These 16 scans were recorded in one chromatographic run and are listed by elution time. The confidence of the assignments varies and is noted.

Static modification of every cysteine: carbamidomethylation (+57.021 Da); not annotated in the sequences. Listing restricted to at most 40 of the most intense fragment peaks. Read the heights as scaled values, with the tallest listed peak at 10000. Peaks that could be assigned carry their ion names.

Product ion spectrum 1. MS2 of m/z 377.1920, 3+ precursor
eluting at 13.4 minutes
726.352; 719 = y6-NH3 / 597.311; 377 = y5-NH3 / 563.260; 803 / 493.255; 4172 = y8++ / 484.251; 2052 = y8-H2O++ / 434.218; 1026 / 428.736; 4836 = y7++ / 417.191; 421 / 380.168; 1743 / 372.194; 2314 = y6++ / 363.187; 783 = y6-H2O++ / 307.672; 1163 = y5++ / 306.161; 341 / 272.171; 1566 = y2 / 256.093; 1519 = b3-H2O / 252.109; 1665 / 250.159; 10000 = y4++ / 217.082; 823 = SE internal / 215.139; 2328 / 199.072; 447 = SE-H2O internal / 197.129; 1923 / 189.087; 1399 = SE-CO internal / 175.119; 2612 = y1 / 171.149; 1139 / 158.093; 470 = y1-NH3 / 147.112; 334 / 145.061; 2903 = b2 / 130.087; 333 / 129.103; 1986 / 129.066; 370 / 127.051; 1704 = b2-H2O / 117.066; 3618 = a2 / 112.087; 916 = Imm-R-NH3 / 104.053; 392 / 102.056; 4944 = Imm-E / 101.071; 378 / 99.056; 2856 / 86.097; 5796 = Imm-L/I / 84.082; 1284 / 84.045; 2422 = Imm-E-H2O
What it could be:
1. GSEIEDARPR (0.99)

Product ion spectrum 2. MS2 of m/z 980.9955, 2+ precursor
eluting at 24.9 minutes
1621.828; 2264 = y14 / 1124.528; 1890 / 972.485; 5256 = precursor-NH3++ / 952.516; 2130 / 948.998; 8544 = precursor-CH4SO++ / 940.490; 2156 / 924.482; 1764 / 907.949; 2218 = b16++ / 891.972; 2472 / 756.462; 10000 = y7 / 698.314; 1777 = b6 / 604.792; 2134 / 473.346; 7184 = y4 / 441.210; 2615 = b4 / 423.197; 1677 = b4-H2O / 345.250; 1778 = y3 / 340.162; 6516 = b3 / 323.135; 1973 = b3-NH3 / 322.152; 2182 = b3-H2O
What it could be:
1. NPQTQEMM[Oxidation]TKPADKVVK (0.55)
2. NPQTQEM[Oxidation]MTKPADKVVK (0.30)

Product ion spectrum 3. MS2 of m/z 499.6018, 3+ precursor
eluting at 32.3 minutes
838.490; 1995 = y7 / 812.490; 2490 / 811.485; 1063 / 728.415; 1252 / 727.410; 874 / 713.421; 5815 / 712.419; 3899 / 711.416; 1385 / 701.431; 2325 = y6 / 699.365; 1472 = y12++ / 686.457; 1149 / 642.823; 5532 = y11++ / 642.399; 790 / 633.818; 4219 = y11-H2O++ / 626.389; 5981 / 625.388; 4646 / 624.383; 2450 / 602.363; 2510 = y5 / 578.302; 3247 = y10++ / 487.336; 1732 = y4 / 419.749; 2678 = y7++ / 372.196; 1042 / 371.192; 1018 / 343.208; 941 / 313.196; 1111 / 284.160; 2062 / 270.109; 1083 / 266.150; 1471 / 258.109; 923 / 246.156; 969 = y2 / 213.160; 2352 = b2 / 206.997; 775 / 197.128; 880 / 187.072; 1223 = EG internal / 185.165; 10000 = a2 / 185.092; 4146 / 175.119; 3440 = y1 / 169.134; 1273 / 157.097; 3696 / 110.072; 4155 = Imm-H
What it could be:
1. VIEGMEHVDKIAR (0.99)

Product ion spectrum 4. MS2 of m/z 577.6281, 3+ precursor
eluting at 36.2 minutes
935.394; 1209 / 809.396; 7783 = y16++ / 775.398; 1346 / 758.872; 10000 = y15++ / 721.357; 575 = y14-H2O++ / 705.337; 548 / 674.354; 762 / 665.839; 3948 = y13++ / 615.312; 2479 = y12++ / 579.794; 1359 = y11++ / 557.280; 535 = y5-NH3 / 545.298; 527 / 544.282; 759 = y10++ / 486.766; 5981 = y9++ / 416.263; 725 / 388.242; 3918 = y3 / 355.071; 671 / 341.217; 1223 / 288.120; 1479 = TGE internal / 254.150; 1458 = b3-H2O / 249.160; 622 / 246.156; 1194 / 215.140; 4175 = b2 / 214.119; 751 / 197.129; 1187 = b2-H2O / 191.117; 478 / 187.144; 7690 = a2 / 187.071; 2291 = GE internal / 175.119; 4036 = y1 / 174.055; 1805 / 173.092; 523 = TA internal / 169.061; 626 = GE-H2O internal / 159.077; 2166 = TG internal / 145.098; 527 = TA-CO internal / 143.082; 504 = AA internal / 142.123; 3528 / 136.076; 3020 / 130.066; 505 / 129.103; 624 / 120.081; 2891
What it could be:
1. ITGETAADGVELADGRR (0.99)

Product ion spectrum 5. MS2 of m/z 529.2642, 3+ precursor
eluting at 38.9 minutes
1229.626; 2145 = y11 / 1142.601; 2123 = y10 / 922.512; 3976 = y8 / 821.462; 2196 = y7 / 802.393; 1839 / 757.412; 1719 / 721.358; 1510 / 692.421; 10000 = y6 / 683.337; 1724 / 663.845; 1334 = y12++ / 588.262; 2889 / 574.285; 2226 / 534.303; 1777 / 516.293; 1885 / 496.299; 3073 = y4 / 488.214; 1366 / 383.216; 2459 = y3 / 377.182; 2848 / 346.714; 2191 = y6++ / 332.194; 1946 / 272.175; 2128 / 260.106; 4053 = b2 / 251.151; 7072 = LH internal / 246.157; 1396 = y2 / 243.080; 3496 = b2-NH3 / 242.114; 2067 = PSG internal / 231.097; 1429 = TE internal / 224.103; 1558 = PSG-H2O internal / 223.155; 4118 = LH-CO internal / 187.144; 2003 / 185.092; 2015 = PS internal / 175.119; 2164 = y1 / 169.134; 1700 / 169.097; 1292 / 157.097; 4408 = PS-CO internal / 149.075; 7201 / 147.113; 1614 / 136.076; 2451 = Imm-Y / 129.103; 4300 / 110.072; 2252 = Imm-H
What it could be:
1. MQPSGYTEPVLHAR (0.99)

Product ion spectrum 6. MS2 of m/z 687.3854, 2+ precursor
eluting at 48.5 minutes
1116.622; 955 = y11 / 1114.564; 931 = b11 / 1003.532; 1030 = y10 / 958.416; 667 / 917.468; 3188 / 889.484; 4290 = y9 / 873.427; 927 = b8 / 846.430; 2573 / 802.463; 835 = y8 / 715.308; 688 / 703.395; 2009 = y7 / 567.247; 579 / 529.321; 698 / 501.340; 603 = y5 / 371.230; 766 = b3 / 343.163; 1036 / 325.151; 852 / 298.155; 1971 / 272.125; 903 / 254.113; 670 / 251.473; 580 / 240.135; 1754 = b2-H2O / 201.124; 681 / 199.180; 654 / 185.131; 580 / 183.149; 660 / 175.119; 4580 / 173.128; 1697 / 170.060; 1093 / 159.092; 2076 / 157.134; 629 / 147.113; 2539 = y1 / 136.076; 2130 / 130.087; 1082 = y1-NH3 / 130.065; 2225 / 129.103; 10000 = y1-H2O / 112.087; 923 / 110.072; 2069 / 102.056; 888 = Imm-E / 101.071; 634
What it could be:
1. KEINSVSDLAGLK (0.99)

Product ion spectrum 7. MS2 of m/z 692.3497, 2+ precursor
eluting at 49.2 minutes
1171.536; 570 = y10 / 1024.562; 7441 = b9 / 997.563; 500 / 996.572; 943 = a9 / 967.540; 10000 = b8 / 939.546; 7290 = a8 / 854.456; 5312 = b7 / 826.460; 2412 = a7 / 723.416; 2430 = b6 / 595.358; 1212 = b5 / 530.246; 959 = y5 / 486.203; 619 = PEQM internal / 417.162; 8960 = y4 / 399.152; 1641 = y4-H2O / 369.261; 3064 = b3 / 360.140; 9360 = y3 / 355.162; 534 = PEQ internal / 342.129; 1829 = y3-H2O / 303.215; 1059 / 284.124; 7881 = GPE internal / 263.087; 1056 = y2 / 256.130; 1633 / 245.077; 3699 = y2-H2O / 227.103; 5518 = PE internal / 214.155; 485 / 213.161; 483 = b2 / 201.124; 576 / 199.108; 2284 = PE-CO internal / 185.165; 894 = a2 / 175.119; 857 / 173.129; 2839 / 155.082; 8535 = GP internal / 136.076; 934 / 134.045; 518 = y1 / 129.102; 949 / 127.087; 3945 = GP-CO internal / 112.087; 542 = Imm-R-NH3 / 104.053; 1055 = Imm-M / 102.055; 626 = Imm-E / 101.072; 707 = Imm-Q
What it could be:
1. IVRPEQMIGPED (0.99)

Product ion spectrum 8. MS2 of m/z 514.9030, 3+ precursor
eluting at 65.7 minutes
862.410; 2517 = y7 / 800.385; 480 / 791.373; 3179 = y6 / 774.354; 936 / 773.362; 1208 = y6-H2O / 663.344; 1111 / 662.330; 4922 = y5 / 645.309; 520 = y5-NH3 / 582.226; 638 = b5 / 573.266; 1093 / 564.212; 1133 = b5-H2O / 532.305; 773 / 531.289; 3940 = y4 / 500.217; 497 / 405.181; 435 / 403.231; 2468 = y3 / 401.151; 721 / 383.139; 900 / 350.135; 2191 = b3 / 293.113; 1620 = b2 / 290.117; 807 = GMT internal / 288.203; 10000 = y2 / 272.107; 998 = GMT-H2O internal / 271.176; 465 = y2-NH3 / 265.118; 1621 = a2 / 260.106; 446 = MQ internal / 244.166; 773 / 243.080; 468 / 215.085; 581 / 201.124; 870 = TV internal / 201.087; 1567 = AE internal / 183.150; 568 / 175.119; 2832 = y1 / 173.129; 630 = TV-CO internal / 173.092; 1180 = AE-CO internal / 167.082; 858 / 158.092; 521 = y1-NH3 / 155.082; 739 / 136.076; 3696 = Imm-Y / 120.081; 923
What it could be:
1. YEGMTVAEMQDLR (0.99)

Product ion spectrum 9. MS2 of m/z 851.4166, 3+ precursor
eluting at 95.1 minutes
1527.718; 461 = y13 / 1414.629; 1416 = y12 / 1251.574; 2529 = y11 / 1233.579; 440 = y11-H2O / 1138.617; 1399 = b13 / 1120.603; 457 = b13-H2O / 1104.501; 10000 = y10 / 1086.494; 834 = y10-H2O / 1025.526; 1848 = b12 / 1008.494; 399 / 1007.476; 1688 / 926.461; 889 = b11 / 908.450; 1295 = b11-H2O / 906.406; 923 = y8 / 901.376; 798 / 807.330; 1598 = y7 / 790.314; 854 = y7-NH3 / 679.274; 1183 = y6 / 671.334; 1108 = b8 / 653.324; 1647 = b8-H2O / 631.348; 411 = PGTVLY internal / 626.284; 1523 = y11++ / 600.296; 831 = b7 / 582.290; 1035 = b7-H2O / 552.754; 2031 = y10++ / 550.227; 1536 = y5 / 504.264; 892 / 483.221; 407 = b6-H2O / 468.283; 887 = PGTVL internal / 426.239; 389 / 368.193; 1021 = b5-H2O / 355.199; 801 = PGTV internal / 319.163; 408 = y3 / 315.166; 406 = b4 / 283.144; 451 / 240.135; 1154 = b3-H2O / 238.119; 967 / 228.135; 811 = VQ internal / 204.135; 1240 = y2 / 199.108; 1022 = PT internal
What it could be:
1. GTVGADVAPGTVLYFPTVQECADGK (0.99)

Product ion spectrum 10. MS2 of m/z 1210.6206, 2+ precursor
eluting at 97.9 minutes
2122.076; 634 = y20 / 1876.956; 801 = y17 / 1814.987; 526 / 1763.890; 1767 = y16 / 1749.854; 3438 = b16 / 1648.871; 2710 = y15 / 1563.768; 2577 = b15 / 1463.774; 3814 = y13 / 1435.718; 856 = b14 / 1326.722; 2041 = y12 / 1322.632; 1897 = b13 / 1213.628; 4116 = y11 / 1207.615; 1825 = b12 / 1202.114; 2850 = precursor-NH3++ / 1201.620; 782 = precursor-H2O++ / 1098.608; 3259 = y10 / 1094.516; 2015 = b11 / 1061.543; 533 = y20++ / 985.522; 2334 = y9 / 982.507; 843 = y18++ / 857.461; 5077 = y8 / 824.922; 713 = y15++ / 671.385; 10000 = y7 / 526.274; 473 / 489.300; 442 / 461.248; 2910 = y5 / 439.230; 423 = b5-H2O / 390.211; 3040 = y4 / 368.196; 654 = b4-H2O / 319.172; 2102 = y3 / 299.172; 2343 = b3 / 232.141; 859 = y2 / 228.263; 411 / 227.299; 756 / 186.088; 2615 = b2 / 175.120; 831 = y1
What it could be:
1. NAISASLDGQHIDLQWPIAASGR (0.99)

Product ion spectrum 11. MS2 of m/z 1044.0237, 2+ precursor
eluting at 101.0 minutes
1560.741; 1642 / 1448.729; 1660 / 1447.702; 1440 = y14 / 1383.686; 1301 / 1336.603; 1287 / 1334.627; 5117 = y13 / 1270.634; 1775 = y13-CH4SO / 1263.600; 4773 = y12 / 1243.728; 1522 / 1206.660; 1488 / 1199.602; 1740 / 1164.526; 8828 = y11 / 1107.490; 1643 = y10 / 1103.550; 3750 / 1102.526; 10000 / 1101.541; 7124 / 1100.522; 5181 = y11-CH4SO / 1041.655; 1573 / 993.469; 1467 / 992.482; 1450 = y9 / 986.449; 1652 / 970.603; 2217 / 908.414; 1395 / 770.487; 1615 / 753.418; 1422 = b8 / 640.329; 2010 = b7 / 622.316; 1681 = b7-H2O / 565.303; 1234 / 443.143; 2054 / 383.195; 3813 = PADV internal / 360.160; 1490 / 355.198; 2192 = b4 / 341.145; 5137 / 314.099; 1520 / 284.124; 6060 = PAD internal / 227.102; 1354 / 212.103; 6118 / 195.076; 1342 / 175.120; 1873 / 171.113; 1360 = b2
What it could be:
1. GLSPADVLAVGDGANDLDM[Oxidation]LK (0.90)

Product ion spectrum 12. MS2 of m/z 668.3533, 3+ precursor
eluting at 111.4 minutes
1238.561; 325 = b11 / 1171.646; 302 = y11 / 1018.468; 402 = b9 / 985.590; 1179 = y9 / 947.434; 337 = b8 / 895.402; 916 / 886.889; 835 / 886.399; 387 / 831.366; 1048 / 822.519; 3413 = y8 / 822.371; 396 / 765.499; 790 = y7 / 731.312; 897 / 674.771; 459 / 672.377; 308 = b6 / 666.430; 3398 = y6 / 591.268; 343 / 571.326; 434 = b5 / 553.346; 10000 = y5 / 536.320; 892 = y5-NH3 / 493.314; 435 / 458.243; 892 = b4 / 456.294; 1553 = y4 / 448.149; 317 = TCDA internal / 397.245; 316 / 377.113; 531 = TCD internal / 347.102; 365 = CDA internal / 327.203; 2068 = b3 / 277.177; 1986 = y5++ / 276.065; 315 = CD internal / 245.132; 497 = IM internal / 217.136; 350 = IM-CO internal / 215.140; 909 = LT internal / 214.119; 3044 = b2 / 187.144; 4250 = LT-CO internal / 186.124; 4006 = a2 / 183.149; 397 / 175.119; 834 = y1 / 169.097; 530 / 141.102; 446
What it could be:
1. NVIMLTCDAYGVLPPIAR (0.99)

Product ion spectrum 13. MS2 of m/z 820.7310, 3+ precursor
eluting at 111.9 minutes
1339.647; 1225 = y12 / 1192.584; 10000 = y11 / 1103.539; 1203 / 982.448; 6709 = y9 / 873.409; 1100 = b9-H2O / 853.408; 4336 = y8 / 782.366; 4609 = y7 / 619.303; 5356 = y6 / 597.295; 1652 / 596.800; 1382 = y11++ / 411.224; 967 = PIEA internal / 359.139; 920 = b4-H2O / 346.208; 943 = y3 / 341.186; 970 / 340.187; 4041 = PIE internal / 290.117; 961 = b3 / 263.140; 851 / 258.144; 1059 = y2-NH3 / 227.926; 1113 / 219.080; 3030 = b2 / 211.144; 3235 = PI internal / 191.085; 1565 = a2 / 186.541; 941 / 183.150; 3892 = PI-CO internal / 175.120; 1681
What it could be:
1. SMASVQSSLVMFPIEAYGSEAQK (0.90)

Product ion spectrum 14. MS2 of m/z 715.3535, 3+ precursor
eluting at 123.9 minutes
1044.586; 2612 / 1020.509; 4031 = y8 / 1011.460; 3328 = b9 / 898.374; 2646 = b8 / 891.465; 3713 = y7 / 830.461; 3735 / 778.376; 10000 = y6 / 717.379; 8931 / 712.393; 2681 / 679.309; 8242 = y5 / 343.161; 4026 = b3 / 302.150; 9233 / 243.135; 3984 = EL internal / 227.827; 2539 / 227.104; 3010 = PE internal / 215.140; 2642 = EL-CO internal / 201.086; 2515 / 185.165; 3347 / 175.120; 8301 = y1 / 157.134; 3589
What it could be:
1. VDQVDDPELLELVEM[Oxidation]EVR (0.90)

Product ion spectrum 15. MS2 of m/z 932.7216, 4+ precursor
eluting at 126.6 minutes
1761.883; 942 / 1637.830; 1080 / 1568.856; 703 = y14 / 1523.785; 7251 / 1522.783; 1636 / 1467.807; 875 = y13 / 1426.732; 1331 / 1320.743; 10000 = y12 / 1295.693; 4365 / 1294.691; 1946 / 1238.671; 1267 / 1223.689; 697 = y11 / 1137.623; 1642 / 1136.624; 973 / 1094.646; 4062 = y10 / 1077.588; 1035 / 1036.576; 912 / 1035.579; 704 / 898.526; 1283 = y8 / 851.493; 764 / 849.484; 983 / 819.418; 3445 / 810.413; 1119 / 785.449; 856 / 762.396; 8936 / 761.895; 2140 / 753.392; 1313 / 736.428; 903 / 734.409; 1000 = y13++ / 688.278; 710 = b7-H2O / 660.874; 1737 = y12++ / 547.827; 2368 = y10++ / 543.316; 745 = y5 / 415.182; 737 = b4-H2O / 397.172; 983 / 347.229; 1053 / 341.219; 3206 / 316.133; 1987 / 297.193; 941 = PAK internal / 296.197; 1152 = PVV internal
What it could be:
1. ETTTGDTLCDPAKPVVLETMTFPEPVIEIAVEPK (0.60)
Likely interfering peptide: ILNPMGTTDAIEFLISK, 2+, precursor 932.00. Ions: 341.219 is b3 | 347.229 is y3 | 736.428 is y6 | 1035.579 is y9 | 1136.624 is y10 | 1294.691 is y12 | 1522.783 is y14

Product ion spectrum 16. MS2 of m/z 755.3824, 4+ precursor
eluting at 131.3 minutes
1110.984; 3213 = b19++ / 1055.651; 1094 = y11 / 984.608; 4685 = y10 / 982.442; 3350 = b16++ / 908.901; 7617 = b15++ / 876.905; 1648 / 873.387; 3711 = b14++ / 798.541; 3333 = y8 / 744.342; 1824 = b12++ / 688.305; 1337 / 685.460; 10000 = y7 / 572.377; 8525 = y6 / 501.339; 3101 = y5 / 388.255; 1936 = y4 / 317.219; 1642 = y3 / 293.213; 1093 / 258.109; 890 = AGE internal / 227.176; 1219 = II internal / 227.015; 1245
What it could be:
1. MM[Oxidation]VM[Oxidation]HAINREEIEEAFAGEIIALAGLK (0.35)
2. M[Oxidation]M[Oxidation]VMHAINREEIEEAFAGEIIALAGLK (0.25)
3. M[Oxidation]MVM[Oxidation]HAINREEIEEAFAGEIIALAGLK (0.25)

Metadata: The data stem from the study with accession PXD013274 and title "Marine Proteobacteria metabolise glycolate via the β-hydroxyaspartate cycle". Source species: Paracoccus denitrificans PD1222. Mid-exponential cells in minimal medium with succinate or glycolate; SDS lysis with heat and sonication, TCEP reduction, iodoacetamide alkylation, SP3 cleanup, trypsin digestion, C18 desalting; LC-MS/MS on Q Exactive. The sample: strain: PD1222; material: cells; time: mid-exponential phase; extract: SDS lysate, tryptic peptides (SP3). The proteins had been digested by trypsin. Spectra from Q Exactive.